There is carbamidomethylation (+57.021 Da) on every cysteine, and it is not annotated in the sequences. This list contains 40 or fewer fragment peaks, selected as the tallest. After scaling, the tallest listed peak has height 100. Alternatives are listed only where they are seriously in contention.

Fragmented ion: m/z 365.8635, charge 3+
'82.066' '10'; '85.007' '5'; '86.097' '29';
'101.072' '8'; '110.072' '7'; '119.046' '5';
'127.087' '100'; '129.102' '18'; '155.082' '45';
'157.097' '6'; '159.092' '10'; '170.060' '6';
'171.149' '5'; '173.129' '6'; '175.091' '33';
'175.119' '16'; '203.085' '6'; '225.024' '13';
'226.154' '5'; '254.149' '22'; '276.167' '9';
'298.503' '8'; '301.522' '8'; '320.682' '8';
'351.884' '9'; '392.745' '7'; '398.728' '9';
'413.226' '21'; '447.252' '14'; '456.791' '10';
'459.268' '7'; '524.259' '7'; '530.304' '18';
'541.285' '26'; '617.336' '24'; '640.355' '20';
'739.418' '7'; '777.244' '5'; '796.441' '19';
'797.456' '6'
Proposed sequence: AMPGVVQHTR 99%
Theoretical neutral mass: 1094.5655 Da | Precursor error: +2.9 ppm | Intensity explained: 41% | Bond coverage: 8 of 9 | From protein: Delta-aminolevulinic acid dehydratase (hemB, A0ABY6I9H6) | Organism: Streptomyces peucetius | Cleavage: one end was not made by the enzyme | Order not shown by the fragments: A1-M2
Peak assignments: y1 (175.119); y2 (276.167); y3 (413.226); y4 (541.285); y5 (640.355); y5++ (320.682); y6 (739.418); y7 (796.441); y7++ (398.728); y8++ (447.252); y8+++ (298.503); b2 (203.085); y4-NH3 (524.259); a2 (175.091); PGV internal (254.149); imm(Q) (101.072); imm(H) (110.072)

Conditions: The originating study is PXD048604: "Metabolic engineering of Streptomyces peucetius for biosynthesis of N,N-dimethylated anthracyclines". The sample originates from Streptomyces peucetius subsp. caesius. Proteolysis: trypsin. MS instrument: Q Exactive HF | fragmentation: HCD.